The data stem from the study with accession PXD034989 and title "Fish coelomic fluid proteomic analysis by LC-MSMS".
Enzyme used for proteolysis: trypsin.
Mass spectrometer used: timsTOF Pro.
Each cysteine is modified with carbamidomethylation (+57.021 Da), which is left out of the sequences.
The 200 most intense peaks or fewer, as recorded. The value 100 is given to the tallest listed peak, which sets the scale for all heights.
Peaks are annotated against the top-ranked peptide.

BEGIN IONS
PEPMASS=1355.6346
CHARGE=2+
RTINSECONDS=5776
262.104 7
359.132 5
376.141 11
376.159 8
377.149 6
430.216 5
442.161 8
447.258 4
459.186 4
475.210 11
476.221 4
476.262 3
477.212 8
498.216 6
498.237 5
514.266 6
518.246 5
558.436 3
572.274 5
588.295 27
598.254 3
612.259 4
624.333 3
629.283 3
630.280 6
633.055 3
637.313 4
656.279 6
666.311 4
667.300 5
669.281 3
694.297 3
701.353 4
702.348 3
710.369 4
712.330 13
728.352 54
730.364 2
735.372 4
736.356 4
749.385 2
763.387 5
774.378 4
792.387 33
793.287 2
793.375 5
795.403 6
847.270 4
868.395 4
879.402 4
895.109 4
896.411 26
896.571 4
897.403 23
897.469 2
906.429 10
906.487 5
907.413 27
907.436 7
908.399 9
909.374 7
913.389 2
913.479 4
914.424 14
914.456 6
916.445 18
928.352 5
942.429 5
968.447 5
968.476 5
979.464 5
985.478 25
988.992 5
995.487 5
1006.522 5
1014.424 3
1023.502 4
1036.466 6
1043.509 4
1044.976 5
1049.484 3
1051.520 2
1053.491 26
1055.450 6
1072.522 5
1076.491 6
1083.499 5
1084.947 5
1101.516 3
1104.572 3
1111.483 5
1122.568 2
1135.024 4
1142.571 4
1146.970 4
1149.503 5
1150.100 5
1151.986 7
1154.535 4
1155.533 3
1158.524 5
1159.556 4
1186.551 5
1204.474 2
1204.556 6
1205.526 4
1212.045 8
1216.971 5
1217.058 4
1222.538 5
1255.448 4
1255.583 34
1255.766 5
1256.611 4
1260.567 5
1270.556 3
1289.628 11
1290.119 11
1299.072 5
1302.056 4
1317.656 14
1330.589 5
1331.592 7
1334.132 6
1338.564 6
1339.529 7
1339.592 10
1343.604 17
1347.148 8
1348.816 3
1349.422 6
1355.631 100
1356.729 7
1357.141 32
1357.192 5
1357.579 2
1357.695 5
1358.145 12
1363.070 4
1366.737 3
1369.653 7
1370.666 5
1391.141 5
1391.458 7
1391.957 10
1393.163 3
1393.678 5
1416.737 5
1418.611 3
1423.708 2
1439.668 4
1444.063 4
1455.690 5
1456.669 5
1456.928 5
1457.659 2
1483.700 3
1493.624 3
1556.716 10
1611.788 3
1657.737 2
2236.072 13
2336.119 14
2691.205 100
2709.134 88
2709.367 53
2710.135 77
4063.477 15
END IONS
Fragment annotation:
262.104	y2 +QD
376.141	y3 +N
475.210	y4 +V
588.295	y5 +L
735.372	y6 +F
792.387	y7 +G
906.429	y8 +N
1053.491	y9 +F
1154.535	y10 +T
1255.583	y11 +T
629.283	b6
728.352	b7 +V
914.424	b8 +W
985.478	b9 +A
1455.690	b13
1556.716	b14 +T
1657.737	b15 +T
2236.072	b20
774.378	y7-18
1036.466	y9-17
498.216	b5-17
612.259	b6-17
896.411	b8-18
897.403	b8-17
968.447	b9-17
1347.148	parent-17^2
1355.631	parent^2
907.436	y8 13C
1155.533	y10 13C
ID: LDANTNVWANNEITTFNGFLVNQD
Match probability: 99%
Lower-ranked matches: none
Mods: none
Molecular formula: C119H176N32O41
Monoisotopic mass: 2709.2671 Da
Precursor mass error: -4.6 ppm
Matched intensity: 31%
Bonds covered: 14 of 23
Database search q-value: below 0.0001
Protein: Cerebellin-1-like (LOC116053270, A0A8C9X4C0)
Location: 193-216
Measured neutral mass: 2709.255 Da